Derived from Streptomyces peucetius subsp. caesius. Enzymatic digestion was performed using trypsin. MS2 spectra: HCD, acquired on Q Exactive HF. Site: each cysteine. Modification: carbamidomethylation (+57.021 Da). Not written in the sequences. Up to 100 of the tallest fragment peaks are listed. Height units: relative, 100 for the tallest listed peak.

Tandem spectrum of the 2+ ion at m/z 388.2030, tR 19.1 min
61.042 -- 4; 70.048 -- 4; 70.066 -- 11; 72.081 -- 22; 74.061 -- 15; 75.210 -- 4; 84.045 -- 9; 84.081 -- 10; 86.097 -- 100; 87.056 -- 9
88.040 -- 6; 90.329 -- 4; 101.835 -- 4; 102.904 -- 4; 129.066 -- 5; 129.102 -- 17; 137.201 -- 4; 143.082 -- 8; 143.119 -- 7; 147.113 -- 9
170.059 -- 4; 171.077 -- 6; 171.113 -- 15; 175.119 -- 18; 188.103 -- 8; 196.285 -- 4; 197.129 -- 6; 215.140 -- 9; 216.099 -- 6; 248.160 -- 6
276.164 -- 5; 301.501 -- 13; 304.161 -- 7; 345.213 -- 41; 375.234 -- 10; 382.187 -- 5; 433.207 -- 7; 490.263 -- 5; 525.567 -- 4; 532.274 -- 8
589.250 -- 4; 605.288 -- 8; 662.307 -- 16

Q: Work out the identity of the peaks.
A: 86.097 is immonium L/I; 72.081 is immonium V; 175.119 is y(1); 662.307 is y(6); 171.113 is b(2); 74.061 is immonium T; 375.234 is y(3); 605.288 is y(5); 143.119 is a(2); 88.040 is immonium D; 490.263 is y(4); 276.164 is y(2)

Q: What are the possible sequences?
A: LGDDVTR
Match confidence: near certain, 99%
Other candidates: none

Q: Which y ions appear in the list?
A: y1, y2, y3, y4, y5 and y6.

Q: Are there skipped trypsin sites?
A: Zero.

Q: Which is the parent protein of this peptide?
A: Penicillin-binding transpeptidase domain-containing protein (OGH68_18770, A0ABY6I9C5), residues 282 to 288; it is shared, with other genes numbering 1.